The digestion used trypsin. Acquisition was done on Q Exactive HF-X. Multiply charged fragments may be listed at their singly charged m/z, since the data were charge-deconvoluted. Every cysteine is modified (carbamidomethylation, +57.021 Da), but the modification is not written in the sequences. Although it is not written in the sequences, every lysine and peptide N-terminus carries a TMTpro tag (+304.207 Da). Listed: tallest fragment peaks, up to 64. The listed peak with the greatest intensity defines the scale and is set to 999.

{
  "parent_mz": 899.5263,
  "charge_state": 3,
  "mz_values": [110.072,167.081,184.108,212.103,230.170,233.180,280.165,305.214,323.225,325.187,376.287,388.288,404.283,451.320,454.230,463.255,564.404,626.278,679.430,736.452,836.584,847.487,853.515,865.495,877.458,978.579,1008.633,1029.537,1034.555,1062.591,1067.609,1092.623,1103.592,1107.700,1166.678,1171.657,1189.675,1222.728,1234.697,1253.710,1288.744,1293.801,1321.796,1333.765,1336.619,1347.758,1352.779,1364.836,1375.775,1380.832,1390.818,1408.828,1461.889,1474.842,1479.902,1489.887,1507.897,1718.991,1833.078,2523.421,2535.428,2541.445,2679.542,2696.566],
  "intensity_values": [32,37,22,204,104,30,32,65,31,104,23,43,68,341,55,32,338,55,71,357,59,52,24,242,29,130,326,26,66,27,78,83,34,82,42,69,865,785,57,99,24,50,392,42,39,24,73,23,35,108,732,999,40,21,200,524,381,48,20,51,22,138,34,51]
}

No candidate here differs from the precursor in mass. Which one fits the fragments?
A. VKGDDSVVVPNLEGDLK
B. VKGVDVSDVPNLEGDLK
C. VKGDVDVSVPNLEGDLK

Select C (VKGDVDVSVPNLEGDLK). The matched b and y ions number 15 for A, 16 for B and 20 for C.

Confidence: 99%
Ion assignments:
184.108  int PN-CO
212.103  int PN
305.214  whole tag
325.187  int PNL
376.287  a1+
404.283  b1+
451.320  y1+
454.230  int PNLE
564.404  y2+
626.278  int PNLEGD
679.430  y3+
736.452  y4+
836.584  b2+
847.487  y5-H2O+
865.495  y5+
978.579  y6+
1008.633  b4+
1092.623  y7+
1107.700  b5+
1171.657  y8-H2O+
1189.675  y8+
1222.728  b6+
1288.744  y9+
1293.801  a7+
1321.796  b7+
1375.775  y10+
1380.832  a8+
1390.818  b8-H2O+
1408.828  b8+
1474.842  y11+
1479.902  a9+
1489.887  b9-H2O+
1507.897  b9+
1718.991  b11+
2696.566  parent+